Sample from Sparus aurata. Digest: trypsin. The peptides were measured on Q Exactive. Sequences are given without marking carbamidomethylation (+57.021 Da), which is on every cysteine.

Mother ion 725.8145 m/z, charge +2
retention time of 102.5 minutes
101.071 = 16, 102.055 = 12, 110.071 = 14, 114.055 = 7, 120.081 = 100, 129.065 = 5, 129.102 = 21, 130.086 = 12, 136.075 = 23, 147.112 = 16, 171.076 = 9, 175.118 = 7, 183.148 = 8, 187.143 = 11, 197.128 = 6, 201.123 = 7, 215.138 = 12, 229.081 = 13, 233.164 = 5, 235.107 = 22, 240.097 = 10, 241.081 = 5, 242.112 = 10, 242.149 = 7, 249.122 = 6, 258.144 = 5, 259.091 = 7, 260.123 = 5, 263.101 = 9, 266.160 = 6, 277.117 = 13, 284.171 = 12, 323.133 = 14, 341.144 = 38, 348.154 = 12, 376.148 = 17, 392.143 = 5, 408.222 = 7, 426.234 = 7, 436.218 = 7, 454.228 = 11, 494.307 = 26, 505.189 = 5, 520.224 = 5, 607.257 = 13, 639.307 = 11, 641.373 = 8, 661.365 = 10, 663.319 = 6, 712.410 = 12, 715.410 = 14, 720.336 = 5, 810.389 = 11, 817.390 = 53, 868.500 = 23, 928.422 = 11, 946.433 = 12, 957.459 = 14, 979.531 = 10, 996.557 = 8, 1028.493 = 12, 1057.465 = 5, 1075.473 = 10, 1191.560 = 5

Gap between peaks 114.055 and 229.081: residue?
It works out to 115.026, which fits aspartate (D) (residue mass 115.027).

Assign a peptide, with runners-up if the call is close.
1. (+42.01)-ADFEEPLSDEEK 99%

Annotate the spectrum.
102.055 = immonium E, 114.055 = b1, 120.081 = immonium F, 129.102 = y1-H2O, 130.086 = y1-NH3, 147.112 = y1, 229.081 = b2, 258.144 = y2-H2O, 348.154 = a3, 376.148 = b3, 392.143 = int. DFE, 505.189 = b4, 520.224 = y4, 607.257 = y5, 720.336 = y6, 817.390 = y7, 928.422 = y8-H2O, 946.433 = y8, 1057.465 = y9-H2O, 1075.473 = y9

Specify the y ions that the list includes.
y1, y4, y5, y6, y7, y8 and y9.

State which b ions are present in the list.
b1, b2, b3 and b4.

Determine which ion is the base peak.
For m/z 120.081, the assignment is immonium F: the immonium ion of phenylalanine.

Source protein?
F-actin-capping protein subunit alpha (capza1b, A0A671UWB1), residues 2 to 13.